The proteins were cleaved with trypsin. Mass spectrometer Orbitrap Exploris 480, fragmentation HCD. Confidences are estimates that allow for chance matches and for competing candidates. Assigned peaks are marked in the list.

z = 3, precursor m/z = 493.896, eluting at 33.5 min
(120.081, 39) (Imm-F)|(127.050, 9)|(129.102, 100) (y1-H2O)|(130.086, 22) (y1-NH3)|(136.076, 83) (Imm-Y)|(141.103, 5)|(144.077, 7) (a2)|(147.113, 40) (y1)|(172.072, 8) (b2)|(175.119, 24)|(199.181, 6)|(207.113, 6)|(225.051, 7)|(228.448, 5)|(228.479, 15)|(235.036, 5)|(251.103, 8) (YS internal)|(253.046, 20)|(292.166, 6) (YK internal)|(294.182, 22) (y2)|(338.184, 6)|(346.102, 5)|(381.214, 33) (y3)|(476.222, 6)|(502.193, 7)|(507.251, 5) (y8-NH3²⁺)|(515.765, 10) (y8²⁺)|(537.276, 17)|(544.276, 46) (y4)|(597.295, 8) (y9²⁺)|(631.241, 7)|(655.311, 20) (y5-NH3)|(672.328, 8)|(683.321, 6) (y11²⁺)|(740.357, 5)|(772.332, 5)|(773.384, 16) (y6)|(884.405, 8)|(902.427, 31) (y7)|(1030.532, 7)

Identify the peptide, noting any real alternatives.
NGDYKETQYSFK
How sure: near certain, 99%
Competing matches: none found

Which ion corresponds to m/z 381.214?
mz=381.214; ion=y3; description=the last 3 residues (SFK), charge 1+

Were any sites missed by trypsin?
Cleavage did not occur after K5; the total is 1.

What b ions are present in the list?
b2.

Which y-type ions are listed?
y1, y2, y3, y4, y6, y7, y8, y9 and y11.